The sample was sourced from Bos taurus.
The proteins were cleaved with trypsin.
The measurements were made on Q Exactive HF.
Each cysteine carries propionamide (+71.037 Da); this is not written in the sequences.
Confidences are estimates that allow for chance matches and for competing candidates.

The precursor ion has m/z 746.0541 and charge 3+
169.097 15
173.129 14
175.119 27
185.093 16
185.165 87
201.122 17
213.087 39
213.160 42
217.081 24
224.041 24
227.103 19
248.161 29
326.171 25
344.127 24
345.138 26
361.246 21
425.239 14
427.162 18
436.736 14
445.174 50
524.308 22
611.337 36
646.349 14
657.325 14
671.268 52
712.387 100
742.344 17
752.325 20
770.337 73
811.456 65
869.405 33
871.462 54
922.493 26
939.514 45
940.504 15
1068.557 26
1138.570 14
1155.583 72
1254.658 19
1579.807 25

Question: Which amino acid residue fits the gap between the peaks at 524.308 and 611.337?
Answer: A gap of 87.029 fits serine (S), residue mass 87.032.

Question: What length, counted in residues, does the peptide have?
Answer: Its length is 20 residues.

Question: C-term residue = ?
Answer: Lysine, K.

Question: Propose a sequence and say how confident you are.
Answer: LVPN(deam)MTPEVVSEQVTSYLTK (prob. 95%)

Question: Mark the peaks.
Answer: 248.161 is y2, 361.246 is y3, 524.308 is y4, 611.337 is y5, 712.387 is y6, 811.456 is y7, 939.514 is y8, 1068.557 is y9, 1155.583 is y10, 1254.658 is y11, 1579.807 is y14, 213.160 is b2, 425.239 is b4, 657.325 is b6, 922.493 is y8-NH3, 1138.570 is y10-NH3, 185.165 is a2, 173.129 is internal VT-CO, 185.093 is internal PN(deam)-CO, 201.122 is internal VT, 213.087 is internal PN(deam), 217.081 is internal SE, 227.103 is internal PE, 326.171 is internal PEV, 344.127 is internal PN(deam)M, 345.138 is internal SEQ, 445.174 is internal PN(deam)MT, 671.268 is internal PN(deam)MTPE

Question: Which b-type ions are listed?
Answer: b2, b4 and b6.

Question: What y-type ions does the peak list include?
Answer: y2, y3, y4, y5, y6, y7, y8, y9, y10, y11 and y14.